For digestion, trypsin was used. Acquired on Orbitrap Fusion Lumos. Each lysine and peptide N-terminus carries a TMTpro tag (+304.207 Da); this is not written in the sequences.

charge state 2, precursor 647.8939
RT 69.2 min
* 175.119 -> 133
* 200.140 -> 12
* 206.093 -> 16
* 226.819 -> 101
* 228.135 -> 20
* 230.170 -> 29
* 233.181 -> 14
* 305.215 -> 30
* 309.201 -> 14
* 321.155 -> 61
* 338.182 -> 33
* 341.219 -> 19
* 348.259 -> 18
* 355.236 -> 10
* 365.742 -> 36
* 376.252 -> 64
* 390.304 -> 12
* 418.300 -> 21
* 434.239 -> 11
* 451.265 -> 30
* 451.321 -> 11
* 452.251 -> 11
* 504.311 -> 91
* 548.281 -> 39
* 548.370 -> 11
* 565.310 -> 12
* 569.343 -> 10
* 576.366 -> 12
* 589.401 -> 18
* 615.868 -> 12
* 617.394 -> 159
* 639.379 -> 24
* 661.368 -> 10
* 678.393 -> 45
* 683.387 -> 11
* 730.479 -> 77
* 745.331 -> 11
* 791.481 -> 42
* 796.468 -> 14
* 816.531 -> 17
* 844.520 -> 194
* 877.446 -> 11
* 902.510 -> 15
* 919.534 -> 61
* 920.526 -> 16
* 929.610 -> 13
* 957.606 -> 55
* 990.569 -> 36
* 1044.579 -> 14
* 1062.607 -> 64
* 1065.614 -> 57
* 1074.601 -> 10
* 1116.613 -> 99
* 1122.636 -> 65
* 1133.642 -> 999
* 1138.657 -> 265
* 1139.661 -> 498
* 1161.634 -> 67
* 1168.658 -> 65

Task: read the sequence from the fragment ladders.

The uncharged mass of the precursor at m/z 647.8939 (2+) is 1293.773 Da.

Series: y; read from: C-terminus; start: water plus a proton (19.018):
y1 175.119: +156.101 = R
y2 338.182: +163.063 = Y
y3 451.265: +113.083 = L/I
y4 565.310: +114.045 = N
y5 678.393: +113.083 = L/I
y6 791.481: +113.088 = L/I
y7 919.534: +128.053 = Q
Intact peptide (MH+) less the final y ion: 375.25 = A with the terminal +304.21

b series | from N-terminus | start H+ (1.007):
b1 376.252: +375.245 = A with the terminal +304.21
b2 504.311: +128.059 = Q
b3 617.394: +113.083 = L/I
b4 730.479: +113.085 = L/I
b5 844.520: +114.041 = N
b6 957.606: +113.086 = L/I
Delta (MH+ - H2O - last b): 319.16 = a gap consistent with R + Y

The matched sequence, AQLLNIYR, has a theoretical mass of 1293.773 Da. Telling L from I takes more than these masses.

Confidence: 0.99
Peaks accounted for: 175.119 = y1; 305.215 = intact tag; 321.155 = y2-NH3; 338.182 = y2; 341.219 = int. LLN; 348.259 = a1; 355.236 = int. QLL; 376.252 = b1; 434.239 = y3-NH3; 451.265 = y3; 504.311 = b2; 548.281 = y4-NH3; 565.310 = y4; 589.401 = a3; 617.394 = b3; 639.379 = precursor-NH3++; 661.368 = y5-NH3; 678.393 = y5; 730.479 = b4; 791.481 = y6; 816.531 = a5; 844.520 = b5; 902.510 = y7-NH3; 919.534 = y7; 929.610 = a6; 957.606 = b6